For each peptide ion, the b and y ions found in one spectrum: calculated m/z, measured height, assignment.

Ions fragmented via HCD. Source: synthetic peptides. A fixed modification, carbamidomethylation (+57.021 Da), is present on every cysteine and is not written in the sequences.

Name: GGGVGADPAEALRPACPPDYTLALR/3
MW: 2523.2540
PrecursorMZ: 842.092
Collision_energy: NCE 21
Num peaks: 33
172.072 19 b3
271.140 237 b4
328.162 71 b5
399.199 141 b6
514.226 271 b7
523.287 86 y9²⁺
576.294 35 b13²⁺
603.303 12 y10²⁺
638.821 20 y11²⁺
660.339 18 b15²⁺
682.315 19 b9
687.348 57 y12²⁺
736.435 23 y6
740.354 42 b16²⁺
765.398 80 y13²⁺
811.358 30 b10
821.940 74 y14²⁺
837.407 42 b18²⁺
857.459 103 y15²⁺
882.395 23 b11
921.980 59 y16²⁺
957.499 43 y17²⁺
995.479 28 b12
1006.025 999 y18²⁺
1045.568 64 y9
1063.539 482 y19²⁺
1099.057 183 y20²⁺
1127.568 789 y21²⁺
1151.580 20 b13
1205.598 15 y10
1276.635 27 y11
1373.688 24 y12
1479.701 19 b16

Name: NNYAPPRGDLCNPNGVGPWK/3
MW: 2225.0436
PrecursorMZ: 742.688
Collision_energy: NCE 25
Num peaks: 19
147.113 12 y1
229.093 282 b2
392.156 324 b3
427.730 71 y8²⁺
430.245 15 y3
463.194 123 b4
484.751 12 y9²⁺
487.266 48 y4
629.785 8 b11²⁺
643.356 23 y6
757.399 9 y7
833.910 37 y15²⁺
854.452 120 y8
882.436 999 y16²⁺
917.954 647 y17²⁺
968.495 51 y9
999.486 410 y18²⁺
1040.476 10 b19²⁺
1128.526 9 y10

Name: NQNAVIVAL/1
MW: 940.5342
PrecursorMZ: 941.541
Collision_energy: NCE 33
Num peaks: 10
203.139 10 y2
243.109 455 b2
302.207 8 y3
357.152 317 b3
415.292 4 y4
428.189 999 b4
527.257 503 b5
640.341 180 b6
739.410 52 b7
810.447 19 b8